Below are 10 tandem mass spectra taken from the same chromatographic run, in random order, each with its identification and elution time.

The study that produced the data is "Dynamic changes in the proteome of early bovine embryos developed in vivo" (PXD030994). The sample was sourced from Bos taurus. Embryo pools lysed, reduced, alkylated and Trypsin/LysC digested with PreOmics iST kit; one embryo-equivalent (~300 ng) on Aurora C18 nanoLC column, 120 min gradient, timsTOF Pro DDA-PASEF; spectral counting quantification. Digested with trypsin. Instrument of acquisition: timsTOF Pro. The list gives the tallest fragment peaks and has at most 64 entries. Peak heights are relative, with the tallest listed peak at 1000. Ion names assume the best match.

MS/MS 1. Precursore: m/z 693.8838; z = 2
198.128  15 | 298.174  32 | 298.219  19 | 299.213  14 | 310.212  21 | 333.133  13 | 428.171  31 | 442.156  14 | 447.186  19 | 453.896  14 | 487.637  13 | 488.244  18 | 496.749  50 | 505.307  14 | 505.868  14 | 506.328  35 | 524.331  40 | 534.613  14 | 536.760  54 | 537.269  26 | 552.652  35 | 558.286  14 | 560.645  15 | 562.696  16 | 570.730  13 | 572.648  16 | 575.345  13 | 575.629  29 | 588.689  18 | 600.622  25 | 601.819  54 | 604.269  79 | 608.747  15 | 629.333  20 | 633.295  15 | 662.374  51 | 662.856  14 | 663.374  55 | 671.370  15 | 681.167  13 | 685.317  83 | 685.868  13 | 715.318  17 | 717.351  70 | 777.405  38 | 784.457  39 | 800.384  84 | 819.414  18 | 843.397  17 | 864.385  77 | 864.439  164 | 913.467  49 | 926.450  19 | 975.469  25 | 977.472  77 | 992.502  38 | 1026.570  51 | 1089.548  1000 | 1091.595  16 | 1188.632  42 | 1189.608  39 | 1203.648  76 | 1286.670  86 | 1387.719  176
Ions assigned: 575.345 = y5; 662.374 = y6 +S; 777.405 = y7 +D; 864.439 = y8 +S; 992.502 = y9 +Q; 496.749 = y9(2+); 1089.548 = y10 +P; 601.819 = y11(2+) +L; 975.469 = y9-NH3; 488.244 = y9-NH3(2+); 536.760 = y10-NH3(2+); 505.307 = b5-H2O
Call: LALPQSDSSLLSR
Probability correct: 99%
Probable second peptide in the scan: TPVLLM(+15.99)LGQEDR [z=2] - 298.174 = b3; 717.351 = y6; 784.457 = b7; 864.385 = y7; 977.472 = y8; 1286.670 = y11
Retention time: 58.7 min

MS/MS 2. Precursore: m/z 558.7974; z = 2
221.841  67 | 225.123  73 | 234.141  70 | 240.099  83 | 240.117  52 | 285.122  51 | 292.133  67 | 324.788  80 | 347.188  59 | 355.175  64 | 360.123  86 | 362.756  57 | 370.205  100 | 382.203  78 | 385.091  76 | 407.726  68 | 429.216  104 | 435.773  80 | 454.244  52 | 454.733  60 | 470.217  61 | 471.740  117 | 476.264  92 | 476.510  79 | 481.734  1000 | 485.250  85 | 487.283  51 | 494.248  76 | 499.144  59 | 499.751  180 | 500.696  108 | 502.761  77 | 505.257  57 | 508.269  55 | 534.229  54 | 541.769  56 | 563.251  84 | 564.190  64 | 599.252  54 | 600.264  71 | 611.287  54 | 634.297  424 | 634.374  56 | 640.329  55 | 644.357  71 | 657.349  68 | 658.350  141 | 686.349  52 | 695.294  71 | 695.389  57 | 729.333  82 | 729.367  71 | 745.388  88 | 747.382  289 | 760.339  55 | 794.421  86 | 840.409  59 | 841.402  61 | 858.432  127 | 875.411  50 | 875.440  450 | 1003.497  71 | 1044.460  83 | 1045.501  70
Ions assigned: 505.257 = y4; 634.297 = y5 +E; 747.382 = y6 +L; 875.440 = y7 +Q; 1003.497 = y8 +Q; 370.205 = b3 +LQQ; 729.367 = y6-H2O; 429.216 = y7-H2O(2+); 225.123 = b2-NH3
Call: LQQLEEQTK
Probability correct: 99%
Retention time: 12.2 min

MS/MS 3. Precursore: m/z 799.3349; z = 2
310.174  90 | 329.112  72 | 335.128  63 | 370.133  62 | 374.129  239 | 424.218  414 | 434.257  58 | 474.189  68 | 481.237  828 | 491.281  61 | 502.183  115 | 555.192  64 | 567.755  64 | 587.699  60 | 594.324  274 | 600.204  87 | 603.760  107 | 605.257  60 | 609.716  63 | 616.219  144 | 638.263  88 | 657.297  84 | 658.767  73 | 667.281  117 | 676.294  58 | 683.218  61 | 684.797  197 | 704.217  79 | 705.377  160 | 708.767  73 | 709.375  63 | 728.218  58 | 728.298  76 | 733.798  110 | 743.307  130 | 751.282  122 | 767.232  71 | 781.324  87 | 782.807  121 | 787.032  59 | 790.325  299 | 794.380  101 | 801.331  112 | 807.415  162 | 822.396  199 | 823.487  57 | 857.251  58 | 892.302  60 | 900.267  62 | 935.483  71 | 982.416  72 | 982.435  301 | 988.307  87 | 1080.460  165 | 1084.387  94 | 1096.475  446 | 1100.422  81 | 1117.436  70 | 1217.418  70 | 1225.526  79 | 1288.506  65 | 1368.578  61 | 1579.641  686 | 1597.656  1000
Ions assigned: 310.174 = y2 +YK; 424.218 = y3 +N; 481.237 = y4 +G; 594.324 = y5 +L; 822.396 = y7 +NN; 982.435 = y8 +C(+57.02); 1096.475 = y9 +N; 1368.578 = y12 +GSQ; 684.797 = y12(2+); 374.129 = b4; 502.183 = b5 +Q; 616.219 = b6 +N; 1117.436 = b10; 1288.506 = b12 +GN; 676.294 = y12-NH3(2+); 733.798 = y13-NH3(2+); 474.189 = a5; 790.325 = precursor-H2O(2+); 1597.656 = precursor
Call: NDGSQNC(+57.02)NNLGNYK
Probability correct: 99%
Retention time: 13.2 min

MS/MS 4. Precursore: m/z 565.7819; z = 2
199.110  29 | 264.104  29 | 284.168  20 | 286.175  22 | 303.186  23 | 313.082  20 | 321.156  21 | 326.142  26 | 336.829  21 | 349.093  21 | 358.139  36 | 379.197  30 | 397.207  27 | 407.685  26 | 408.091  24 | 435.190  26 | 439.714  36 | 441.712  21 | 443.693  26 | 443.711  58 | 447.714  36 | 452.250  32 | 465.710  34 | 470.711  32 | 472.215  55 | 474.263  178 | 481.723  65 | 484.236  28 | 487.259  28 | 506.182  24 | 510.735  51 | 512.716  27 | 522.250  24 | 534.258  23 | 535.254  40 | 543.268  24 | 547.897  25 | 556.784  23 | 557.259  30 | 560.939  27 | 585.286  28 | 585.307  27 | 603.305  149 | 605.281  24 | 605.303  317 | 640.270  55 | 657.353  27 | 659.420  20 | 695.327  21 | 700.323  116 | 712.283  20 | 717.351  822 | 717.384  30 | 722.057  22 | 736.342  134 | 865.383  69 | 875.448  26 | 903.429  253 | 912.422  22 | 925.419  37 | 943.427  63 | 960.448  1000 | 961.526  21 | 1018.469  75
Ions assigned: 474.263 = y4; 603.305 = y5 +E; 717.351 = y6 +N; 903.429 = y7 +W; 960.448 = y8 +G; 700.323 = y6-NH3; 443.711 = y7-NH3(2+); 943.427 = y8-NH3; 472.215 = y8-NH3(2+); 640.270 = b6-NH3; 556.784 = precursor-H2O(2+); 557.259 = precursor-NH3(2+)
Call: AVGWNELEGR
Probability correct: 99%
Probable second peptide in the scan: IGPEMPTMTR [z=2] - 397.207 = b4; 605.303 = y5; 736.342 = y6; 865.383 = y7
Retention time: 41.8 min

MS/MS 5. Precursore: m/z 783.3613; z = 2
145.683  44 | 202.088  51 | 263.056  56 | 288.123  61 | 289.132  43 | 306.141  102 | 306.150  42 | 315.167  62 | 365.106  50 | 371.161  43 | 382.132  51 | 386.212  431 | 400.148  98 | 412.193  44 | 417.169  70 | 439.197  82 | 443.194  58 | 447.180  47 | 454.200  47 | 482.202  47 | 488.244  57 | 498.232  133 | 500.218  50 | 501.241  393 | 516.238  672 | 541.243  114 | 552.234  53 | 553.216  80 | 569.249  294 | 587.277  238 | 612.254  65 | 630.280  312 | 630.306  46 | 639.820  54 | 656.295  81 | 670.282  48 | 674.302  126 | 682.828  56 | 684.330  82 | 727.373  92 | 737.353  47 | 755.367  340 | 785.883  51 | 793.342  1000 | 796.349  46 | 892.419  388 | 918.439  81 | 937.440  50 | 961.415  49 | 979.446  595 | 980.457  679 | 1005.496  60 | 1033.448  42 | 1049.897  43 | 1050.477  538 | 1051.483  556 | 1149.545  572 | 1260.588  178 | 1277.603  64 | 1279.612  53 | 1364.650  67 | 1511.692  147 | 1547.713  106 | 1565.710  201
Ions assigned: 386.212 = y3 +PNR; 501.241 = y4 +D; 630.280 = y5 +E; 793.342 = y6 +Y; 892.419 = y7 +V; 979.446 = y8 +S; 1050.477 = y9 +A; 1149.545 = y10 +V; 1277.603 = y11 +Q; 1364.650 = y12 +S; 682.828 = y12(2+); 417.169 = b4; 516.238 = b5 +V; 587.277 = b6 +A; 674.302 = b7 +S; 1033.448 = y9-NH3; 1260.588 = y11-NH3; 630.306 = y11-H2O(2+); 400.148 = b4-NH3; 498.232 = b5-H2O; 656.295 = b7-H2O; 755.367 = b8-H2O; 918.439 = b9-H2O; 488.244 = a5; 1565.710 = precursor; 315.167 = internal SQV; 980.457 = y8 M+1; 1051.483 = y9 M+1
Call: SNSQVASVYEDPNR
Probability correct: 99%
Retention time: 25.0 min

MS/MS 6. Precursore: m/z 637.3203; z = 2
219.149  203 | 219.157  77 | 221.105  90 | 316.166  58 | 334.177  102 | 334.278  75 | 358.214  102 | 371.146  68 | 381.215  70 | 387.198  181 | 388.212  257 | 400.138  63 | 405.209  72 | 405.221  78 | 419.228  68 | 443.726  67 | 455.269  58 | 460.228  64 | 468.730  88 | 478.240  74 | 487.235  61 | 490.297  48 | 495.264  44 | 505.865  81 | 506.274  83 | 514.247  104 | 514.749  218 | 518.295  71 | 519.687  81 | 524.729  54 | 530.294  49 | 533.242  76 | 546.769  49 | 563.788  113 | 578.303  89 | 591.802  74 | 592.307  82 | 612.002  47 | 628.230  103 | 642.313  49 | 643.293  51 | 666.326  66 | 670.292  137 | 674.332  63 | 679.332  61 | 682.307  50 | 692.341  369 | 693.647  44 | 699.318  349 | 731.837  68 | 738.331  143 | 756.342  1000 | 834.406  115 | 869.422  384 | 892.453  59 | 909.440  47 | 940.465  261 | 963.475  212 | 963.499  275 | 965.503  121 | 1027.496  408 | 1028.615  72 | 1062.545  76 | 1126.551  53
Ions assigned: 358.214 = y3 +PNK; 495.264 = y4 +H; 642.313 = y5 +M(+15.99); 699.318 = y6 +G; 756.342 = y7 +G; 869.422 = y8 +I; 940.465 = y9 +A; 1027.496 = y10 +S; 514.247 = y10(2+); 1126.551 = y11 +V; 563.788 = y11(2+); 334.177 = b3 +FVS; 405.209 = b4 +A; 518.295 = b5 +I; 478.240 = y4-NH3; 578.303 = y5-CH4SO; 682.307 = y6-NH3; 692.341 = y7-CH4SO; 963.499 = y10-CH4SO; 316.166 = b3-H2O; 387.198 = b4-H2O; 219.149 = a2; 490.297 = a5
Call: FVSAIGGM(+15.99)HPNK
Probability correct: 99%
Retention time: 14.3 min

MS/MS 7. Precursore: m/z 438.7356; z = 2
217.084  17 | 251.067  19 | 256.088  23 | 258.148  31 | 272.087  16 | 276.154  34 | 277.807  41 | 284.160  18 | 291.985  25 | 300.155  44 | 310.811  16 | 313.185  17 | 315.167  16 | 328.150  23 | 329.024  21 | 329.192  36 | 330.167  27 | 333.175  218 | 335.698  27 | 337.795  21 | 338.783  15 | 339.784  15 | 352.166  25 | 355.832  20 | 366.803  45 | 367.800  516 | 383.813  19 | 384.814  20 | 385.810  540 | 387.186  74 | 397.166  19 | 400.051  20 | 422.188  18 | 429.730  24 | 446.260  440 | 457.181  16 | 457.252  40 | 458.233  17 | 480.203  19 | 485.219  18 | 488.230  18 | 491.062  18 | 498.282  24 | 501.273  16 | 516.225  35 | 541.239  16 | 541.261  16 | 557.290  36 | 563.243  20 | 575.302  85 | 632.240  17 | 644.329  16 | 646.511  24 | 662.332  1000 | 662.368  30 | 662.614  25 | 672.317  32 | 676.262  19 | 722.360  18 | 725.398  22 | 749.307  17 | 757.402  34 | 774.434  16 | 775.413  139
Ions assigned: 276.154 = y2 +EK; 333.175 = y3 +G; 446.260 = y4 +L; 575.302 = y5 +E; 662.332 = y6 +S; 775.413 = y7 +I; 315.167 = y3-H2O; 557.290 = y5-H2O; 757.402 = y7-H2O; 284.160 = b3-H2O; 429.730 = precursor-H2O(2+); 300.155 = internal ELG; 387.186 = internal SELG
Call: TISELGEK
Probability correct: 99%
Retention time: 12.7 min

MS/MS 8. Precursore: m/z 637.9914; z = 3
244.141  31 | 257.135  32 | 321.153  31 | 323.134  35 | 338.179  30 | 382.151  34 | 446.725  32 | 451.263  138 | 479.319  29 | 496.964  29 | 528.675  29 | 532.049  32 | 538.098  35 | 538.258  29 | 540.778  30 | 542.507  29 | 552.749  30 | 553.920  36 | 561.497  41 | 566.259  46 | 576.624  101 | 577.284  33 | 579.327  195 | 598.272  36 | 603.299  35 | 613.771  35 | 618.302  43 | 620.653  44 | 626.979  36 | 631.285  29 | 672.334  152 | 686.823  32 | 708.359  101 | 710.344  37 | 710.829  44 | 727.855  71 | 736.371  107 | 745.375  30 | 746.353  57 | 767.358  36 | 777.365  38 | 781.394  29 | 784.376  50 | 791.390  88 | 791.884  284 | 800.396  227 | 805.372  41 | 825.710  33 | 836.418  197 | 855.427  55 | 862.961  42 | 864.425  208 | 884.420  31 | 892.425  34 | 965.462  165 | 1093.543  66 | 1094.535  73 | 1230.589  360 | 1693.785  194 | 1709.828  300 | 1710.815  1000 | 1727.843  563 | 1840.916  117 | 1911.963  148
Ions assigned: 338.179 = y2 +YR; 451.263 = y3 +L; 579.327 = y4 +Q; 708.359 = y5 +E; 836.418 = y6 +Q; 965.462 = y7 +E; 1093.543 = y8 +Q; 1230.589 = y9 +H; 672.334 = y10(2+) +L; 736.371 = y11(2+) +Q; 800.396 = y12(2+) +Q; 1727.843 = y13 +Q; 864.425 = y13(2+); 1840.916 = y14 +L; 321.153 = y2-NH3; 538.258 = y8-H2O(2+); 727.855 = y11-NH3(2+); 791.390 = y12-H2O(2+); 791.884 = y12-NH3(2+); 1709.828 = y13-H2O; 1710.815 = y13-NH3; 855.427 = y13-H2O(2+); 1911.963 = precursor
Call: ALQQQLHQEQEQLYR
Probability correct: 99%
Retention time: 38.4 min

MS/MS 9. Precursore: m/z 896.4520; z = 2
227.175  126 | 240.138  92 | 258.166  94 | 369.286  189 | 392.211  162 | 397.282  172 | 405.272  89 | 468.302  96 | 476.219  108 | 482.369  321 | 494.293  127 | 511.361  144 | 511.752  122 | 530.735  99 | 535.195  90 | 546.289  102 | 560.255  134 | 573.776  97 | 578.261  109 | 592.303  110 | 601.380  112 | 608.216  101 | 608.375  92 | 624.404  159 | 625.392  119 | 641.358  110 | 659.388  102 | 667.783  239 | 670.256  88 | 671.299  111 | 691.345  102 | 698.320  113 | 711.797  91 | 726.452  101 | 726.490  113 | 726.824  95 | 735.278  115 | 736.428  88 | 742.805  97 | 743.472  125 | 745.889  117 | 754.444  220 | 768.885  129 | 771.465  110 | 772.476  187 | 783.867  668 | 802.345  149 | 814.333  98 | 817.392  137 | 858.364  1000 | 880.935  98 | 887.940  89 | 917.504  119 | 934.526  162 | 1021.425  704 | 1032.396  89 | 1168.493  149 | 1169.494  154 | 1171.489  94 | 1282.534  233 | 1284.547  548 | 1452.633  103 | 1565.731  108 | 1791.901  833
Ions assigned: 392.211 = y4; 858.364 = y8; 1021.425 = y9 +Y; 1168.493 = y10 +F; 1282.534 = y11 +N; 698.320 = y12(2+) +L; 1452.633 = y13 +G; 726.824 = y13(2+); 1565.731 = y14 +L; 227.175 = b2 +IL; 397.282 = b4 +LG; 624.404 = b6 +LN; 771.465 = b7 +F; 934.526 = b8 +Y; 754.444 = b7-NH3; 917.504 = b8-NH3; 369.286 = a4; 887.940 = precursor-NH3(2+); 1791.901 = precursor; 1169.494 = y10 M+1
Call: ILLGLNFYGMDYSASK
Probability correct: 99%
Retention time: 86.2 min

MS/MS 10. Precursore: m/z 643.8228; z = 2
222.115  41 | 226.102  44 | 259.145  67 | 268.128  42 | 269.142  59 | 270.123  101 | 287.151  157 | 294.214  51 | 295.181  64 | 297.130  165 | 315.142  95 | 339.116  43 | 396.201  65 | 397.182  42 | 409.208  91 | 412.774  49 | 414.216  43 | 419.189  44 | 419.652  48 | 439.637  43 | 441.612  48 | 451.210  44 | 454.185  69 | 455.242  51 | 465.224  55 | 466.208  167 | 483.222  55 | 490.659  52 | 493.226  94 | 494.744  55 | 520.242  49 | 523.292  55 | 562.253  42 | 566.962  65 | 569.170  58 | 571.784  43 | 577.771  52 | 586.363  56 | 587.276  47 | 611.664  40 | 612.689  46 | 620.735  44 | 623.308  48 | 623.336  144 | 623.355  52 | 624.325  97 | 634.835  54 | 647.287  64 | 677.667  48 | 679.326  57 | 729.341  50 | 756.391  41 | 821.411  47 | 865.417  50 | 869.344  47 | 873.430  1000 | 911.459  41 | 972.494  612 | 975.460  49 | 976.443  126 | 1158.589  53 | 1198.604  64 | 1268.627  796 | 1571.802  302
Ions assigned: 409.208 = y3 +DFK; 623.336 = y5 +TI; 873.430 = y7 +SY; 972.494 = y8 +V; 1158.589 = y9 +W; 315.142 = b2 +QW; 414.216 = b3 +V; 297.130 = b2-H2O; 396.201 = b3-H2O; 397.182 = b3-NH3; 647.287 = b5-NH3; 975.460 = b8-H2O; 976.443 = b8-NH3; 287.151 = a2; 493.226 = internal YTID
Call: QWVSYTIDFK
Probability correct: 99%
Retention time: 68.7 min